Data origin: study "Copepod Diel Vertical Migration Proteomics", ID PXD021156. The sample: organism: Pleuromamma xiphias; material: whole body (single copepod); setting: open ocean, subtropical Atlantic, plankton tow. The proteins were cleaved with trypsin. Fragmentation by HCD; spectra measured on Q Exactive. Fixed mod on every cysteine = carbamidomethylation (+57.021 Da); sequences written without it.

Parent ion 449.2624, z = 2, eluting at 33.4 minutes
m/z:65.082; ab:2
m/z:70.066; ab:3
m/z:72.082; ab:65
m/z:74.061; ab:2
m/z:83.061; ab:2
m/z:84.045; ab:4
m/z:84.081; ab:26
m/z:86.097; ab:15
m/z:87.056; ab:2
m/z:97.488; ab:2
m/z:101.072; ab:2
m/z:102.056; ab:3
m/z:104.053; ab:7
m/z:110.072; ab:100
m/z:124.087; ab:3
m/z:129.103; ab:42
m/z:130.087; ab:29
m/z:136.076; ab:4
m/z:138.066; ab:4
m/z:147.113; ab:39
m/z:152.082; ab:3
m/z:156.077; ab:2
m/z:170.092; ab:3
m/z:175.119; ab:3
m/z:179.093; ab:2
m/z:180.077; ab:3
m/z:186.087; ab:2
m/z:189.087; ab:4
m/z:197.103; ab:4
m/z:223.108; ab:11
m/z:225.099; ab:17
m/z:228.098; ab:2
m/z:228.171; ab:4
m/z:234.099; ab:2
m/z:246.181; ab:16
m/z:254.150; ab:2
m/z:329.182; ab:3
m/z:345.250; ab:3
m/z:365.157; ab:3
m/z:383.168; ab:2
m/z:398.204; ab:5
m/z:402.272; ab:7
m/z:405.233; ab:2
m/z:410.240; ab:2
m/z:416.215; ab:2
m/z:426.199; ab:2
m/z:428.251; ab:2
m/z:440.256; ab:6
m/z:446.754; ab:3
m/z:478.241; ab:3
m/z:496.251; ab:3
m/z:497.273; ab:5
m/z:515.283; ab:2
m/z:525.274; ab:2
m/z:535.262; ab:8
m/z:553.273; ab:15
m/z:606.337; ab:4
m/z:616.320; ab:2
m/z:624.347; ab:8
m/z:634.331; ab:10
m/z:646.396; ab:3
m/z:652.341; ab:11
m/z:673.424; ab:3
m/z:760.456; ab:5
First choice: HSTGVAVVK (likely); SHTGVAVVK (unlikely)
Fragment matches (best match):
y1 147.11
y2 246.18
y3 345.25
y7 673.42
y8 760.46
b2 225.10
b4 383.17
b6 553.27
b7 652.34
y1-H2O 129.10
y1-NH3 130.09
y2-H2O 228.17
b4-H2O 365.16
b6-H2O 535.26
b7-H2O 634.33
a2 197.10
a7 624.35
parent-H2O 2+ 440.26
ST internal 189.09
TGVA internal 329.18
imm. V 72.08
imm. T 74.06
imm. K-NH3 84.08
imm. H 110.07